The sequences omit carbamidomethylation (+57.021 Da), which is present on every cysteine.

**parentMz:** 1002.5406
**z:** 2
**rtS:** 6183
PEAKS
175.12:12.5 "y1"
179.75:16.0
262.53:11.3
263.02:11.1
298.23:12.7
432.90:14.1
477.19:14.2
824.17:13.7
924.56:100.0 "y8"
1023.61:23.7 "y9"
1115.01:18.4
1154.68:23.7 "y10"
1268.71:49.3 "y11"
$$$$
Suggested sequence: IMESFKNMVPQQALVIR, 90%
PTMs: none
Theoretical neutral mass: 2003.0696 Da
Precursor mass error: -1.5 ppm
Explained intensity: 65%
Residues the ladder does not order: I1-K6, P10-I16

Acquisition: Derived from Homo sapiens. Conditions of this sample: material: retinal pigment epithelium, organelle-enriched fraction; clinical group: no AMD (Minnesota Grading System stage 1). Protease used: trypsin. MS used: Orbitrap Fusion Lumos.